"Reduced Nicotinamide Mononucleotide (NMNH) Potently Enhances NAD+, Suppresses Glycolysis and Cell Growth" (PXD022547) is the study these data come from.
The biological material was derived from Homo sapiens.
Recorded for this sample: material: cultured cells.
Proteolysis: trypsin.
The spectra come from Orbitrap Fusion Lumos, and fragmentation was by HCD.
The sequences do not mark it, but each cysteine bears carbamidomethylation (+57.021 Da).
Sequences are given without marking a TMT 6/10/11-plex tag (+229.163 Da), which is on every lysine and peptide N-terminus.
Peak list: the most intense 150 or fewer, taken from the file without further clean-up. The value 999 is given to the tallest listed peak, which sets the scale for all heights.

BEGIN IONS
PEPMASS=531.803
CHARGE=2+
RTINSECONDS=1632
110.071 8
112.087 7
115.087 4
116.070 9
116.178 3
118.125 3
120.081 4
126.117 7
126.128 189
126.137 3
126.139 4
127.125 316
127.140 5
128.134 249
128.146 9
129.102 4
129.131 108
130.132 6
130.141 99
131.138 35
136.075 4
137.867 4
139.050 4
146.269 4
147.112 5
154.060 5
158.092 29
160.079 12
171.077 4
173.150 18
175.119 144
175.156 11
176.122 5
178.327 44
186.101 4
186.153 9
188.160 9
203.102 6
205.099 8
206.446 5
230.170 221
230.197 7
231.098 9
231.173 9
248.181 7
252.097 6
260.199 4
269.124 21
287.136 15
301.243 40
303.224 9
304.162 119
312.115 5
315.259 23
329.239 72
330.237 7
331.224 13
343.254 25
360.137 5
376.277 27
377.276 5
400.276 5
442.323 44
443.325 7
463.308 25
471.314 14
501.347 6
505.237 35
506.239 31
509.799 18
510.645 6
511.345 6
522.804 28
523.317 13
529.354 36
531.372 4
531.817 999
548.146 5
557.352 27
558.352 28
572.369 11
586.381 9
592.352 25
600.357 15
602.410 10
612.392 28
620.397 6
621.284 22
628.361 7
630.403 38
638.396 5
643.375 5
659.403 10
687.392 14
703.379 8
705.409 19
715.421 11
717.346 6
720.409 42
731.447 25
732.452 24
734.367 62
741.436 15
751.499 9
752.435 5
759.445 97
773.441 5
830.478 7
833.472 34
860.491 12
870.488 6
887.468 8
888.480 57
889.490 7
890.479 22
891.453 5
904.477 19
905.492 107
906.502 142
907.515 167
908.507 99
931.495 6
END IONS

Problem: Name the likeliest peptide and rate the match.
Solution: VLSTEER
Estimated confidence: very strong, 98%

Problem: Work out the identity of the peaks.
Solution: tag reporter 127.125, tag reporter 128.134, cleaved tag 230.170, tag reporter 126.128, y1 175.119, y2 304.162, tag reporter 129.131, tag reporter 130.141, b5 759.445, b1 329.239, y6 734.367, b6 888.480, b2 442.323, a1 301.243, b4 630.403, b3 529.354, tag reporter 131.138, y1-NH3 158.092, b4-H2O 612.392, a5 731.447, a5 M+1 732.452, y5 621.284, b5-H2O 741.436, y2-NH3 287.136, a6 860.491, a4 602.410, cleaved tag M+1 231.173, tag reporter 126.117, immonium R-NH3 112.087, b2 M+1 443.325, b6 M+1 889.490, b3-H2O 511.345, y6-NH3 717.346, tag reporter 130.132, y1 M+1 176.122, TEE internal 360.137

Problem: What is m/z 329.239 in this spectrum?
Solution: The m/z 329.239 peak is b1, meaning the first residue (V), charge 1+.

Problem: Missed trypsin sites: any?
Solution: There are none.

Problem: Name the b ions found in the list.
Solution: b1, b2, b3, b4, b5 and b6.

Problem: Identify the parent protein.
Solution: WD repeat and HMG-box DNA-binding protein 1 (WDHD1, O75717), residues 1056 to 1062.